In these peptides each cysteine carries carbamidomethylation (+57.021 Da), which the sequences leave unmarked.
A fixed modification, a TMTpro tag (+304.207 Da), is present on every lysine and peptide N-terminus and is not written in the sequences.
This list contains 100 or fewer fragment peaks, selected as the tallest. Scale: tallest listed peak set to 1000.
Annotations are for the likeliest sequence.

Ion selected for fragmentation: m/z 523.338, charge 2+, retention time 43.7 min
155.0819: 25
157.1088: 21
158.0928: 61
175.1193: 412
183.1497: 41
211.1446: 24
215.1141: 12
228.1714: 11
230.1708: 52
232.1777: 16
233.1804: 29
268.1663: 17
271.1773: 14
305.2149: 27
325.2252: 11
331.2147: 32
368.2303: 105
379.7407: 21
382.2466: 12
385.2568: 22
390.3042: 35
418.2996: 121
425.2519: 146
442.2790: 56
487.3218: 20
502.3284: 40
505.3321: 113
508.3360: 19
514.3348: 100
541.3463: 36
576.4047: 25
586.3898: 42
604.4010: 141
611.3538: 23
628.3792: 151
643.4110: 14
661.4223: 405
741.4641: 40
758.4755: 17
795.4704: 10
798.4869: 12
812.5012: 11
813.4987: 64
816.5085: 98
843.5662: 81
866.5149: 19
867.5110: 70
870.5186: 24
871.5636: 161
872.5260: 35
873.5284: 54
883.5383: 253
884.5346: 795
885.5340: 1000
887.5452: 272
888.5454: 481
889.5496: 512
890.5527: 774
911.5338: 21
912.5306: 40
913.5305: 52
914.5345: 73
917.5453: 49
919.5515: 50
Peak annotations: y1 +R at 175.1193, y3 +PL at 385.2568, y4 +G at 442.2790, y5 +V at 541.3463, y5++ at 271.1773, y6 +S at 628.3792, b1 +L at 418.2996, b2 +S at 505.3321, b3 +V at 604.4010, b4 +G at 661.4223, b5 +P at 758.4755, b6 +L at 871.5636, y1-H2O at 157.1088, y1-NH3 at 158.0928, y3-NH3 at 368.2303, y4-NH3 at 425.2519, y6-NH3 at 611.3538, b2-H2O at 487.3218, b3-H2O at 586.3898, b4-H2O at 643.4110, a1 at 390.3042, a3 at 576.4047, a6 at 843.5662, precursor-H2O++ at 514.3348, int GPL at 268.1663, intact tag at 305.2149
Possible peptides:
1) LSVGPLR	weak
2) ISVGPIR	weak
I/L variants: identical fragment masses.
Measured neutral mass: 1044.661 Da

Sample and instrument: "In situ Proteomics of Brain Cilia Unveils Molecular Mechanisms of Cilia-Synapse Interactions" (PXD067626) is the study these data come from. The analysed material came from Mus musculus. Experimental condition: extract: streptavidin-enriched biotinylated proteins; fraction: fraction 10. The proteins were cleaved with trypsin. Frag. method: HCD.